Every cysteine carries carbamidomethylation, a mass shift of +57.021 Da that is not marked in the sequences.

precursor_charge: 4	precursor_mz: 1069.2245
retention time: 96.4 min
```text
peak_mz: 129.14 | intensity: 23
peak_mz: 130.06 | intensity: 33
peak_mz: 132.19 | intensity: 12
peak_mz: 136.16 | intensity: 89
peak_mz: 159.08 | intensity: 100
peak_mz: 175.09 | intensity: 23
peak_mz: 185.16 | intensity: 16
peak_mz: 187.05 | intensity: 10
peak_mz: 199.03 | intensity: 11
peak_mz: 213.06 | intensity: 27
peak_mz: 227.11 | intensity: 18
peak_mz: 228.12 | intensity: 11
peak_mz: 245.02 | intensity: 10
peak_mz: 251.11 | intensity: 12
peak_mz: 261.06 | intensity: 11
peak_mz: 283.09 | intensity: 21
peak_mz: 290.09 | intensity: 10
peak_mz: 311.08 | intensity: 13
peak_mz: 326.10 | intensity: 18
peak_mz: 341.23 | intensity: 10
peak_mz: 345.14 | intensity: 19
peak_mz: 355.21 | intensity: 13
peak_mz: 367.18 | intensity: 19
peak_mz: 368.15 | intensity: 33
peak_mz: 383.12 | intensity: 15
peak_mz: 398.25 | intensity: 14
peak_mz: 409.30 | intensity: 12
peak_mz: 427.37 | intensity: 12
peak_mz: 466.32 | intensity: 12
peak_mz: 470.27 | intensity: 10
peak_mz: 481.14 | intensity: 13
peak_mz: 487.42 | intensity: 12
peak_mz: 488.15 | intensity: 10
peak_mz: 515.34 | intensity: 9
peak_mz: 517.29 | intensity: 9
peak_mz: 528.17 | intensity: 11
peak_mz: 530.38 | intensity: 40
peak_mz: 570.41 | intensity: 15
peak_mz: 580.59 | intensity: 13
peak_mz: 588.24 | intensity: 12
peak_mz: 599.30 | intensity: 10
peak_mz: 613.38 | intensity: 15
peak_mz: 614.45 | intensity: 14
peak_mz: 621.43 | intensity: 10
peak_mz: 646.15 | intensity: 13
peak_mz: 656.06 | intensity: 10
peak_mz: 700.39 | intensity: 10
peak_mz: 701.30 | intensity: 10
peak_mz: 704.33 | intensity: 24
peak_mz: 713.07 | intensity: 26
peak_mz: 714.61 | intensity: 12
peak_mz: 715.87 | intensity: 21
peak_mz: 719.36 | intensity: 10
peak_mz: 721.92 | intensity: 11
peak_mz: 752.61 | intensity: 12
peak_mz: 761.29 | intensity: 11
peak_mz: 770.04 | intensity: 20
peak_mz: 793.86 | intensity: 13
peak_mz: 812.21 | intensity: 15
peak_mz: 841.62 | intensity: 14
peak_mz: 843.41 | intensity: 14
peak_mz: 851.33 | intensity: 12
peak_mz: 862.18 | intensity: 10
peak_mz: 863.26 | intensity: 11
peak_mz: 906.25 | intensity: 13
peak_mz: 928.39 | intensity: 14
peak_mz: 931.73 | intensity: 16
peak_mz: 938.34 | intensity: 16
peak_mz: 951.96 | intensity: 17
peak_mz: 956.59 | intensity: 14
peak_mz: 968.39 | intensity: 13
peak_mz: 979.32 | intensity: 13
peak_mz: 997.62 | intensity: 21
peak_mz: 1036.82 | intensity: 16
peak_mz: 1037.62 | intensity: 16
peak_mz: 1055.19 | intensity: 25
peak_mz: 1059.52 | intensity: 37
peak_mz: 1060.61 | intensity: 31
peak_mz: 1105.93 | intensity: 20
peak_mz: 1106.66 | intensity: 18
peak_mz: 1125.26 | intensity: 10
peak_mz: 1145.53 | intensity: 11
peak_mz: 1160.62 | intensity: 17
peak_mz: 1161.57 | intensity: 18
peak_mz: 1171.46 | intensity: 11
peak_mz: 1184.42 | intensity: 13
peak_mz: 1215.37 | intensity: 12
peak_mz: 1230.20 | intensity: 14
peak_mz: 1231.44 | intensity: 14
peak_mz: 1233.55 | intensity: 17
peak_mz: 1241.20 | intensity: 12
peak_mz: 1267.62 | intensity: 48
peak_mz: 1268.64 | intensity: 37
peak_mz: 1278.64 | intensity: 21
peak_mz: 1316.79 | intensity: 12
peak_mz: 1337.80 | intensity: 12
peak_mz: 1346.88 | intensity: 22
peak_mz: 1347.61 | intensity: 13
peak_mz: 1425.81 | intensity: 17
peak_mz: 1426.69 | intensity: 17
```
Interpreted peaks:
129.14,y1-H2O
130.06,y1-NH3
136.16,immonium Y
159.08,immonium W
283.09,a2
311.08,b2
368.15,b3
466.32,y4-H2O
515.34,b4
530.38,y9++
646.15,b5
704.33,y6
1059.52,y9
1060.61,y9 isotope
1160.62,y10
1184.42,y21++
1233.55,b11
1346.88,y24++
1425.81,y13
1426.69,y13 isotope
Assignment: FYGFMGGETDQWYPDLTYDNHPVDPPATPEEGYHLSK, probability 0.90
Modifications: none
Formula: C196H265N45O62S
Theoretical neutral mass: 4272.8687 Da
Precursor error: +0.0 ppm
Explained intensity: 33%
Bond coverage: 11 of 36
Stretches of unproven order: F1-Y2, G6-Q11, W12-Y13, P14-L16, T17-D24, P25-A27, P29-E31, G32-K37

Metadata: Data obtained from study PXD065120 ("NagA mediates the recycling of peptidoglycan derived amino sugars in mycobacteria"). The sample originates from Mycolicibacterium smegmatis. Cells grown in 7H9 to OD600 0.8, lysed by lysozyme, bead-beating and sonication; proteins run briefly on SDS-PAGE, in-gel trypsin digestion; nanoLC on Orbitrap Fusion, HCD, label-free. Proteins were proteolysed with trypsin. The data come from Orbitrap Fusion. Fragments were measured at unit resolution, so match them within 0.5 m/z.